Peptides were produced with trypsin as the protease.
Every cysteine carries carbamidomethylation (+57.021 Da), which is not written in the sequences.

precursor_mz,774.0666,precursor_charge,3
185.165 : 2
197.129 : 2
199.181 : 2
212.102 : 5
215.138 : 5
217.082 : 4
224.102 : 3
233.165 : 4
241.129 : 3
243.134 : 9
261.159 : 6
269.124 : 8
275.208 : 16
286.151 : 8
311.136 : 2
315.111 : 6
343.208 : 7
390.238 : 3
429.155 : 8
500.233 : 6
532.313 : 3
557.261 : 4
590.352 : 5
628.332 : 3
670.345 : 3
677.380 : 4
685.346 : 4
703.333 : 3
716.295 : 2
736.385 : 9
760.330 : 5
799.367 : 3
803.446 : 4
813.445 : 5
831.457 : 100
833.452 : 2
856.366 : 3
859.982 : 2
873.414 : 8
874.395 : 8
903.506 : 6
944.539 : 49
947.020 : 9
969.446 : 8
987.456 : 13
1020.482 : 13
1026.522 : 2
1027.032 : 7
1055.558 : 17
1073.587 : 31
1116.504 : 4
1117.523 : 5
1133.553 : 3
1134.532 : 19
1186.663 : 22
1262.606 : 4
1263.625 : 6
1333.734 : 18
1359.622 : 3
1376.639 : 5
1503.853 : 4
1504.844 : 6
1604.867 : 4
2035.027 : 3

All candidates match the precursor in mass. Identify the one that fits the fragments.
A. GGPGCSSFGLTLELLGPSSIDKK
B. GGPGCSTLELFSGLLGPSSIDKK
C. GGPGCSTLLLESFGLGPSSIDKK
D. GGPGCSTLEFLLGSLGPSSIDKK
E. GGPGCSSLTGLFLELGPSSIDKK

Answer E: GGPGCSSLTGLFLELGPSSIDKK. The number of matched b and y ions is 13 for A, 11 for B, 11 for C, 11 for D and 19 for E.

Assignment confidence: high
Annotated peaks: 831.457 (y8+), 944.539 (y9+), 1073.587 (y10+), 1186.663 (y11+), 1134.532 (b12+), 1333.734 (y12+), 1055.558 (y10-H2O+), 275.208 (y2+), 987.456 (b11+), 243.134 (int LE), 969.446 (b11-H2O+), 429.155 (b5+), 269.124 (b4+), 1504.844 (y14+ 13C), 261.159 (int LF), 500.233 (int PSSID), 315.111 (int PGC), 590.352 (y5+), 813.445 (y8-H2O+), 1376.639 (b14+), 215.138 (int LT), 212.102 (b3+), 1116.504 (b12-H2O+), 677.380 (y6+), 1604.867 (y15+), 1503.853 (y14+), 233.165 (int LF-CO), 628.332 (int PSSIDK), 390.238 (y3+), 856.366 (b10-H2O+), 241.129 (a4+), 2035.027 (y19-NH3+), 1026.522 (y19++), 716.295 (b8+), 197.129 (int LT-H2O)